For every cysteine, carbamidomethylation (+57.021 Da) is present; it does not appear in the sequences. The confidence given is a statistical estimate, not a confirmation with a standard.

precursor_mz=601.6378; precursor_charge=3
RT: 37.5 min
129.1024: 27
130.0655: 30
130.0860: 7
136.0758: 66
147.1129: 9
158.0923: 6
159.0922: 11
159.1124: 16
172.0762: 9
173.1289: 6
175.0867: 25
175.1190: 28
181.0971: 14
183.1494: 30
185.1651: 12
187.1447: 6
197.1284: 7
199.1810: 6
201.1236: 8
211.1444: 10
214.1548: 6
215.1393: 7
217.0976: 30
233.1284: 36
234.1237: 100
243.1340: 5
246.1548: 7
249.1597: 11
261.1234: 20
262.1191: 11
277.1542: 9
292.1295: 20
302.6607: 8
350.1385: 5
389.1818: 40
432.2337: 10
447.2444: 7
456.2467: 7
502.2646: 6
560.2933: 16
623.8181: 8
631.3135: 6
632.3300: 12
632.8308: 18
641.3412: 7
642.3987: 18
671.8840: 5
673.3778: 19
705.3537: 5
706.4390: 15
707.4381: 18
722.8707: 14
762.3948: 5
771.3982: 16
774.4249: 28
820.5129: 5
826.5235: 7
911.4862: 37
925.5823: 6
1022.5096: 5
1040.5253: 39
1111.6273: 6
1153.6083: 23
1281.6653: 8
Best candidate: NFPYQIEHTLQWAR, confident
Mods: none | Monoisotopic mass: 1801.8900 Da | Precursor error: +0.9 ppm | Share of listed intensity explained: 63% | Bonds covered: 12 of 13 | From protein: E1 ubiquitin-activating enzyme (EmuJ_000711500, A0A068Y8K3) | Position in protein: 661-674 | Precursor neutral mass: 1801.892 Da
Fragment assignments: y1 = 175.1190, y2 = 246.1548, y3 = 432.2337, y4 = 560.2933, y5 = 673.3778, y6 = 774.4249, y7 = 911.4862, y7^2 = 456.2467, y8 = 1040.5253, y9 = 1153.6083, y10 = 1281.6653, y10^2 = 641.3412, y11^2 = 722.8707, y12^2 = 771.3982, b2 = 262.1191, y1-NH3 = 158.0923, y7-H2O^2 = 447.2444, y8-H2O = 1022.5096, y10-H2O^2 = 632.3300, y10-NH3^2 = 632.8308, y12-H2O^2 = 762.3948, a2 = 234.1237, int(TL-CO) = 187.1447, int(TL-H2O) = 197.1284, int(TL) = 215.1393, int(PY-CO) = 233.1284, int(IE) = 243.1340, int(PY) = 261.1234, int(YQ) = 292.1295, int(PYQ) = 389.1818, int(PYQI) = 502.2646, imm. Y = 136.0758, imm. W = 159.0922

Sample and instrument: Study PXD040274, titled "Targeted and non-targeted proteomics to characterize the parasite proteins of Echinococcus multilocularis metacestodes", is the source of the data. Taxonomy: Echinococcus multilocularis. The sample: material: metacestode vesicle tissue; method: nanoLC C18, Q Exactive, data-dependent label-free. Enzyme: trypsin. Fragmentation method: HCD.